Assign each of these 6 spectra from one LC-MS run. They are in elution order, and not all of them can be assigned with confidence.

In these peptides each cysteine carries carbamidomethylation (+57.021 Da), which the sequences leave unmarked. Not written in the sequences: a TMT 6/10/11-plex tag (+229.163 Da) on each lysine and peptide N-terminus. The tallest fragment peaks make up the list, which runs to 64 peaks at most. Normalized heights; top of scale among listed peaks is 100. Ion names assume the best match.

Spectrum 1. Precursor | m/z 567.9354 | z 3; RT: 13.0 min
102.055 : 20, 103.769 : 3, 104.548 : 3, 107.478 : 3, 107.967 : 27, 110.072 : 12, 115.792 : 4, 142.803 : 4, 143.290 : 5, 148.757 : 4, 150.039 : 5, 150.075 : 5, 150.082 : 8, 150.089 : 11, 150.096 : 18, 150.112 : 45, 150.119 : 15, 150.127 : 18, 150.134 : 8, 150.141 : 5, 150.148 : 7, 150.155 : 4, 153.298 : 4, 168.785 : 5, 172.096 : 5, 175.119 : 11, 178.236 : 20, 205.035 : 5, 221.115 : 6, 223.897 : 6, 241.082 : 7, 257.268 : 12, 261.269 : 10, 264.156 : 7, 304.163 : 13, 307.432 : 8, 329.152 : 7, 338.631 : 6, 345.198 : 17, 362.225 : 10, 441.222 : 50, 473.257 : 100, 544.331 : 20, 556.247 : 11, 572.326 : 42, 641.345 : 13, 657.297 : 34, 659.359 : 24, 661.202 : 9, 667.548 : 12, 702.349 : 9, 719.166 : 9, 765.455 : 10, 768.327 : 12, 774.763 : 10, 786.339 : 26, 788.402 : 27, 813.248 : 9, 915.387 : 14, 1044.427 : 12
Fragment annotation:
175.12: y1 +R
304.16: y2 +E
441.22: y3 +H
221.12: y3 2+
345.20: b1 +D
473.26: b2 +Q
572.33: b3 +V
659.36: b4 +S
788.40: b5 +E
768.33: y6-NH3
641.35: b4-H2O
544.33: a3
102.06: imm E
110.07: imm H
What it could be:
- DQVSEEETNHER, firm, 99%
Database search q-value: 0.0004

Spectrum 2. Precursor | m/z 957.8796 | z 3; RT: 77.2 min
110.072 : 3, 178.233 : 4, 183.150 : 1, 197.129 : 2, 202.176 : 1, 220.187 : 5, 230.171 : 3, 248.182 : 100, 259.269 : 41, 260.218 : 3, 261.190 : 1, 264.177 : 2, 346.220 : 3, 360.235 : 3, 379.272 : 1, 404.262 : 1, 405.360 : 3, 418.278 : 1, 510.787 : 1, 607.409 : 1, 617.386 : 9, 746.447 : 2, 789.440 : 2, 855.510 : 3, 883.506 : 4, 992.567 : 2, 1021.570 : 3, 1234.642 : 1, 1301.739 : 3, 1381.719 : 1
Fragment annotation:
617.39: y4
789.44: y6 +GD
746.45: b5
883.51: b6 +H
510.79: b7 2+ +H
1301.74: b10 +PIA
855.51: a6
110.07: imm H
230.17: tag ion
What it could be:
- FQLAGHHPIALVGGATGLIGDPSGK, good, 90%
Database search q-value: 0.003

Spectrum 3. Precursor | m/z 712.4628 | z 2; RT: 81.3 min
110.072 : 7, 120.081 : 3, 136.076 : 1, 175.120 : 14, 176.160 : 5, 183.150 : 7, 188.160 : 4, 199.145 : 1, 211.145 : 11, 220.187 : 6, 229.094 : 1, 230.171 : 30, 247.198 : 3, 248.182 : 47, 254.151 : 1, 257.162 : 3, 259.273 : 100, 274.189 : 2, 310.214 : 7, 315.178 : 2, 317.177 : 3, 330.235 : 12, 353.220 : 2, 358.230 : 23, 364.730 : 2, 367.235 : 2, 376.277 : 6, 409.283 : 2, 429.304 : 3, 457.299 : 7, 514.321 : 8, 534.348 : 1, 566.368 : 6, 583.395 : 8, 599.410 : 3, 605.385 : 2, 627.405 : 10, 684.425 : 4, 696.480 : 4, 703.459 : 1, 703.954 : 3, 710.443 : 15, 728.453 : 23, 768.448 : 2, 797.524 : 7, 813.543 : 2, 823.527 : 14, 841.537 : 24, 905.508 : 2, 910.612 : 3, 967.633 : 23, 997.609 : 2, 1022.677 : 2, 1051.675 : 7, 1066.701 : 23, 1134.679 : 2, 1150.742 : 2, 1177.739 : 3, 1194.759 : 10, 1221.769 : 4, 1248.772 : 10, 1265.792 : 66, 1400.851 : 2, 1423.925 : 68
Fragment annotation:
175.12: y1 +R
274.19: y2 +V
583.40: y5 +PLV
696.48: y6 +L
797.52: y7 +T
910.61: y8 +L
967.63: y9 +G
1066.70: y10 +V
358.23: b1 +Q
457.30: b2 +V
514.32: b3 +G
627.41: b4 +L
728.45: b5 +T
841.54: b6 +L
1051.68: b8 +PL
1150.74: b9 +V
257.16: y2-NH3
566.37: y5-NH3
710.44: b5-H2O
823.53: b6-H2O
330.24: a1
429.30: a2
599.41: a4
813.54: a6
703.46: precursor-H2O 2+
703.95: precursor-NH3 2+
1423.93: precursor
310.21: int. PLV
409.28: int. PLVV
230.17: tag ion
What it could be:
- QVGLTLPLVVR, firm, 99%
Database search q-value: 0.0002

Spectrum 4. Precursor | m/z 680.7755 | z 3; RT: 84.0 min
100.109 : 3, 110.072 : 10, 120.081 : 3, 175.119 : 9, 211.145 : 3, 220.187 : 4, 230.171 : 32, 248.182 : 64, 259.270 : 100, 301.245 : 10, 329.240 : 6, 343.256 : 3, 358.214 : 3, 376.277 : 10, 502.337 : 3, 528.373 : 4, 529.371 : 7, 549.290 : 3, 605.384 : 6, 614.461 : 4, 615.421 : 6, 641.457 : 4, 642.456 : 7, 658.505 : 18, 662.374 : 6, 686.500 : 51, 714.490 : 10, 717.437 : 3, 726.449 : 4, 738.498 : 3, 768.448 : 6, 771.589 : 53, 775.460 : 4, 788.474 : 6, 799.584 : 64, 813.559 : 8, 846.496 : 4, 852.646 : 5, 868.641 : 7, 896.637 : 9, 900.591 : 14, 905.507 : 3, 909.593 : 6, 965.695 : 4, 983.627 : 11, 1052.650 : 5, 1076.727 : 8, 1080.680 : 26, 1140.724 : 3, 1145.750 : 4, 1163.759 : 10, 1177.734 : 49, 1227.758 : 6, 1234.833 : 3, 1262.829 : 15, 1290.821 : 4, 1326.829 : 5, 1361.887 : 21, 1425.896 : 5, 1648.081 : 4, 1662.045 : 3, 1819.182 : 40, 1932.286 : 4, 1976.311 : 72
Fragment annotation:
175.12: y1 +R
502.34: y4 +LTL
615.42: y5 +L
714.49: y6 +V
813.56: y7 +V
900.59: y8 +S
329.24: b1 +V
686.50: b2 +K
799.58: b3 +L
896.64: b4 +P
1140.72: b6 +PM(+15.99)
1227.76: b7 +S
1326.83: b8 +V
1425.90: b9 +V
983.63: y9-CH4SO
1080.68: y10-CH4SO
1177.73: y11-CH4SO
1290.82: y12-CH4SO
1648.08: y13-CH4SO
1076.73: b6-CH4SO
1163.76: b7-CH4SO
605.38: b7-H2O 2+
1262.83: b8-CH4SO
301.25: a1
658.51: a2
771.59: a3
868.64: a4
230.17: tag ion
What it could be:
- VKLPPM(+15.99)SVVLLTLR, good, 90%
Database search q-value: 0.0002

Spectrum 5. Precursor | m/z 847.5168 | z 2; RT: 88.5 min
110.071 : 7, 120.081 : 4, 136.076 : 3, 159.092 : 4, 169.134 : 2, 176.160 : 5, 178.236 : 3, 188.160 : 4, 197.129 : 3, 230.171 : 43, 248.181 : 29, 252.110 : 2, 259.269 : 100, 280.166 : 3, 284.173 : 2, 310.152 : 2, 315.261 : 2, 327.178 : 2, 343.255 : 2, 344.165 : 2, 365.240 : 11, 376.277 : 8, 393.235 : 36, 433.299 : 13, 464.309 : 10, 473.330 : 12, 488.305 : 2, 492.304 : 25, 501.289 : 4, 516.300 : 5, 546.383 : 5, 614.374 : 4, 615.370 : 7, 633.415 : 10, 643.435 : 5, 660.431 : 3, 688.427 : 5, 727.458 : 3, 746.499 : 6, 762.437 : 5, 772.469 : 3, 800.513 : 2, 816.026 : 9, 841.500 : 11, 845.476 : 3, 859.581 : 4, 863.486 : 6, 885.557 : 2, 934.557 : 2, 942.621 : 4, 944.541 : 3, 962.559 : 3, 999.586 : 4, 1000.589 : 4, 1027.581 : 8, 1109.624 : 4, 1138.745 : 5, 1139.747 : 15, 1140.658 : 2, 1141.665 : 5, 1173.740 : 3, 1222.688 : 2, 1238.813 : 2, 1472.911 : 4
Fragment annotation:
376.28: y1 +K
433.30: y2 +G
546.38: y3 +I
633.42: y4 +S
746.50: y5 +I
859.58: y6 +L
393.24: b1 +Y
492.30: b2 +V
688.43: b4 +PV
942.62: y7-CH4SO
1138.75: y9-CH4SO
365.24: a1
464.31: a2
660.43: a4
344.17: int. PVM(+15.99)
136.08: imm Y
230.17: tag ion
What it could be:
- YVPVM(+15.99)LISIGK, fair, 80%
- YVPVM(+15.99)LLSIGK, speculative, 15%

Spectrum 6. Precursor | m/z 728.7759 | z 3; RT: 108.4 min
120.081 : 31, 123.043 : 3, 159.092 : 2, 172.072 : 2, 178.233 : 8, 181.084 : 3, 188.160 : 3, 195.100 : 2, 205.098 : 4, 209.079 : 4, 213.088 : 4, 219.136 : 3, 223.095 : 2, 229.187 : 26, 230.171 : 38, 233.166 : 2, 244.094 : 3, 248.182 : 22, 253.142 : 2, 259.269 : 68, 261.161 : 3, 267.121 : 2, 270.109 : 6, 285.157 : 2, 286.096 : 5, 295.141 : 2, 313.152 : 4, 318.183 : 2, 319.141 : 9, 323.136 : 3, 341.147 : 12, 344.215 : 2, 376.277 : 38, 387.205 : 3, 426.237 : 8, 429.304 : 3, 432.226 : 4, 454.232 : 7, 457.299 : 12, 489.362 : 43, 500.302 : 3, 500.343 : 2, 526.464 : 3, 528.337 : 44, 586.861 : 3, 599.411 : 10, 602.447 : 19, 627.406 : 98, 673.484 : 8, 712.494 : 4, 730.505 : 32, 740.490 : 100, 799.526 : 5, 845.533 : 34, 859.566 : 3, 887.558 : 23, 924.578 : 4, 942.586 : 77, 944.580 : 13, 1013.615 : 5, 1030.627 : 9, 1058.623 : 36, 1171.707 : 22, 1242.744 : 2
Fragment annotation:
376.28: y1 +K
489.36: y2 +I
602.45: y3 +I
673.48: y4 +A
730.51: y5 +G
845.53: y6 +D
942.59: y7 +P
1013.62: y8 +A
344.22: b2 +GG
457.30: b3 +L
528.34: b4 +A
627.41: b5 +V
740.49: b6 +L
887.56: b7 +F
944.58: b8 +G
1058.62: b9 +N
1171.71: b10 +L
1242.74: b11 +A
924.58: y7-H2O
429.30: a3
500.34: a4
599.41: a5
712.49: a6
859.57: a7
1030.63: a9
172.07: int. GN
205.10: int. FG
213.09: int. PD
233.17: int. LF-CO
244.09: int. DGA
261.16: int. LF
270.11: int. PDG
285.16: int. GNL
318.18: int. LFG
319.14: int. FGN
341.15: int. APDG
432.23: int. LFGN
454.23: int. PDGAI
120.08: imm F
230.17: tag ion
What it could be:
- GGLAVLFGNLAPDGAIIK, firm, 99%
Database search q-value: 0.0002

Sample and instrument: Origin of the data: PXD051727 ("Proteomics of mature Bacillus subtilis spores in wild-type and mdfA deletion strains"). Source species: Bacillus subtilis PY79. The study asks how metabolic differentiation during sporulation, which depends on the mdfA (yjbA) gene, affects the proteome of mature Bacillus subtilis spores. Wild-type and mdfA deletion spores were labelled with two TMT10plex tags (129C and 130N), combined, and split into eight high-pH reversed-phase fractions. Conditions of this sample: strain: PY79; material: mature spores; extract: high pH reversed-phase peptide fraction; fraction: 8. Proteolysis: trypsin. The mass spectrometer was Orbitrap Fusion.